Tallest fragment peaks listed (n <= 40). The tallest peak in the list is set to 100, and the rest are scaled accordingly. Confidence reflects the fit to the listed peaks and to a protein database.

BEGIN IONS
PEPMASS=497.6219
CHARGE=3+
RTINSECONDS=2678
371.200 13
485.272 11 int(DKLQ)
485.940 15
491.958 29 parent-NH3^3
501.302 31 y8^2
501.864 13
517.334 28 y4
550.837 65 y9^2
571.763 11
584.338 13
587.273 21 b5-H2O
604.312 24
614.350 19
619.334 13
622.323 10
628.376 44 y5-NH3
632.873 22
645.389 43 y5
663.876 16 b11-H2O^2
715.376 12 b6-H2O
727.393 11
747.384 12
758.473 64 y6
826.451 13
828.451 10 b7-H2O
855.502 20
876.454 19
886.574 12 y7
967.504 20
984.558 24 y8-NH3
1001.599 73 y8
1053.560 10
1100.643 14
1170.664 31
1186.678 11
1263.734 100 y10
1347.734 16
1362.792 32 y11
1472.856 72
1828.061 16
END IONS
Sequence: QVYVDKLQELKK
ID confidence: 99%
PTMs: none; Theoretical neutral mass: 1489.8504 Da; Mass error: -4.4 ppm; Bonds covered: 8 of 11; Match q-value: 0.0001; Order not fixed by the main ion series: E9-K12

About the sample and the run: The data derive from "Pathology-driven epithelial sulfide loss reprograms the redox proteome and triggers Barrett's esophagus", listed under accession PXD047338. This one is from Homo sapiens. Recorded for this sample: material: esophageal biopsy. The peptides result from digestion with trypsin. The mass spectrometer used for acquisition was timsTOF Pro 2.